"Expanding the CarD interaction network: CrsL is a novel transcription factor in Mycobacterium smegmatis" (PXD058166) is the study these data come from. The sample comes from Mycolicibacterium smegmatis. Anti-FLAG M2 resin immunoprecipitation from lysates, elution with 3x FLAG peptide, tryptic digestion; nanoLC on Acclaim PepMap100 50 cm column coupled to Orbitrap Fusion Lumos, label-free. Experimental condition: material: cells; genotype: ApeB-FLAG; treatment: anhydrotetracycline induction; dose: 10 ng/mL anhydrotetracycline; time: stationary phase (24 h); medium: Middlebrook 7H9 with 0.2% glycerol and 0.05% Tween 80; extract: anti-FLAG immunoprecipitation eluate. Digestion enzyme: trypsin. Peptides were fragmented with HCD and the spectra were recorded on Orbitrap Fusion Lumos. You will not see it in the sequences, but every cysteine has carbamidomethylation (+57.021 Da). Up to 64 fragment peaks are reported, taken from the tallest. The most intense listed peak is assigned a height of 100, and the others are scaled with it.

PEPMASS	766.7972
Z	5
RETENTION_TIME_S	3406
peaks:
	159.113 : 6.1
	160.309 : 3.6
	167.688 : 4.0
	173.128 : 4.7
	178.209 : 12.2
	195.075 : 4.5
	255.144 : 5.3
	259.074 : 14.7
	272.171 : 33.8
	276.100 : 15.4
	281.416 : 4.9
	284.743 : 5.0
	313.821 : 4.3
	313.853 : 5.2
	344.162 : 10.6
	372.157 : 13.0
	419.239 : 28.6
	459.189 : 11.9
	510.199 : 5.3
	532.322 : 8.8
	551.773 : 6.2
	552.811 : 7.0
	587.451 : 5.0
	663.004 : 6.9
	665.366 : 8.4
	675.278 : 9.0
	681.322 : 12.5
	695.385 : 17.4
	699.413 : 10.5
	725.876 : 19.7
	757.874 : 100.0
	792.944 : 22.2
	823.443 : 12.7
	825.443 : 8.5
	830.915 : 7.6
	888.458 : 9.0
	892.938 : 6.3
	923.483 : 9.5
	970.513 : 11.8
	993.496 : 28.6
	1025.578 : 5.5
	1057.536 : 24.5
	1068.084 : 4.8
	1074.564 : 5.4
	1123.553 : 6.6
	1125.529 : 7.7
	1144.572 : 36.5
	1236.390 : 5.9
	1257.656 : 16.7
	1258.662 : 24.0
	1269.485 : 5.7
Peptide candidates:
#1 IRDVLHEQLPQALAMEPDLVTVCVGMNDVTRPGR [60%]
Neutral mass: 3828.950 Da
Interpreted peaks: 551.773 (y10++), 552.811 (b9++), 665.366 (b11++), 681.322 (y12++), 792.944 (b14++), 830.915 (y15++), 993.496 (y18++)
Probably co-isolated: QM(ox)ISSFQYLFPR, 2+, precursor 766.88. Ions: 272.171 (y2), 276.100 (b2), 419.239 (y3), 532.322 (y4), 695.385 (y5), 823.443 (y6), 970.513 (y7), 1144.572 (y9), 1257.656 (y10)